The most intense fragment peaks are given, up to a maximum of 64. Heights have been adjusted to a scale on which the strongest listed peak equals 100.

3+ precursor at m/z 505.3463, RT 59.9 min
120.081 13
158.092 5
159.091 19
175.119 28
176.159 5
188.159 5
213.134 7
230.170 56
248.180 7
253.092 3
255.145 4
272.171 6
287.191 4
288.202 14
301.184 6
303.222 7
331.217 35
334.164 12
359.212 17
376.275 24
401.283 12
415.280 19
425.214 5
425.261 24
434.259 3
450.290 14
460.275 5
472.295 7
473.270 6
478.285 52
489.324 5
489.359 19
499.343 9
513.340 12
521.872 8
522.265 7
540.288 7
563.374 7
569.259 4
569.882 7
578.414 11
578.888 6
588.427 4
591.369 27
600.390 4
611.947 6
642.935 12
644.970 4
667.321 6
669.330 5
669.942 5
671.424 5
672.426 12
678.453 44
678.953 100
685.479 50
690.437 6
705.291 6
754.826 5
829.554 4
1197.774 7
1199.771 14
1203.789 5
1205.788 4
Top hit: [+229.1629]-ELK[+229.1629]PVLK[+229.1629]
Estimated probability: 0.99
Modified residues: a TMT 6/10/11-plex tag on the N-terminus, a TMT 6/10/11-plex tag on K3 and a TMT 6/10/11-plex tag on K7; Calculated monoisotopic mass: 1513.0212 Da; Error: -2.7 ppm; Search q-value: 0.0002; Precursor neutral mass: 1513.017 Da; Residues the ladder does not order: none
Assigned peaks: 230.170 tag ion | 331.217 a1 | 359.212 b1 | 376.275 y1 | 415.280 b3^2+ | 472.295 b2 | 489.359 y2 | 499.343 parent-H2O^3+ | 513.340 b5^2+ | 521.872 y5^2+ | 569.882 b6^2+ | 578.414 y6^2+ | 588.427 y3 | 685.479 y4 | 829.554 b3

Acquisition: Organism(s): Drosophila melanogaster. Experimental condition: run type: fraction series; strain: w1118; material: thorax (skeletal muscle), male; mixed conditions: age 1 week and 8 weeks; fraction: 5. Enzyme used for proteolysis: trypsin. Spectra were acquired by HCD fragmentation; the instrument was Orbitrap Fusion.